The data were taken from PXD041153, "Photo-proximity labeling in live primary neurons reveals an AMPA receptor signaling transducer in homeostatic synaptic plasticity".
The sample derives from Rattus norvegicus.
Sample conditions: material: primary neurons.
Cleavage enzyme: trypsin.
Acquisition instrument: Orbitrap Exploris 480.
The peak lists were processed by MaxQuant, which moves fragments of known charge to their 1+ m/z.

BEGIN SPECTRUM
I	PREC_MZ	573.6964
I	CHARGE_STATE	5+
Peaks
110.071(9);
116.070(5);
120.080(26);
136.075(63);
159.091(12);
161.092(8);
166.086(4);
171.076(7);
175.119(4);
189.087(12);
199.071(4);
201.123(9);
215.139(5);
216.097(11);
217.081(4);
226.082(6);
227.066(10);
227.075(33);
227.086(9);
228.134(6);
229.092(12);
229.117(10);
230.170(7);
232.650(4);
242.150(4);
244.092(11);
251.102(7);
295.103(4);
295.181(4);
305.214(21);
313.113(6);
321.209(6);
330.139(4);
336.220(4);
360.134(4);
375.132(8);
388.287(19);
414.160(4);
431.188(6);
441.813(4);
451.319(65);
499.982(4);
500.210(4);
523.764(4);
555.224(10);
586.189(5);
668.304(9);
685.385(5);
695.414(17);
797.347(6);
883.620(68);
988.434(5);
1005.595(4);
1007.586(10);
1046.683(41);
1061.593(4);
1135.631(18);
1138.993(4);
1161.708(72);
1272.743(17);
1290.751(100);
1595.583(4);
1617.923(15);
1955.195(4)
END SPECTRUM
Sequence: TSQNSELNNMQDLVEDYK[TMTpro]K[TMTpro]
Confidence: 99%
Runners-up: none found
Mods: a TMTpro tag on K18 and a TMTpro tag on K19
Molecular formula: C109[13C]14H200N28[15N]4O43S
Calculated mass: 2863.4519 Da
Intensity explained: 68%
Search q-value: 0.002
Measured neutral mass: 2863.446 Da
Annotation:
mz,ion
136.075,imm(Y)
161.092,a2
171.076,b2-18
189.087,b2
199.071,internal SE-18
201.123,internal DL-28
216.097,internal SQ
217.081,internal SE
228.134,internal LN
229.092,internal NN
229.117,internal DL
244.092,internal QD
305.214,intact tag
330.139,internal SQN
360.134,internal NNM
375.132,internal MQD
414.160,b4-17
431.188,b4
451.319,y1
500.210,b5-18
695.414,y6^2+
883.620,y2
988.434,b9
1046.683,y3
1161.708,y4
1272.743,y5-18
1290.751,y5
1617.923,y8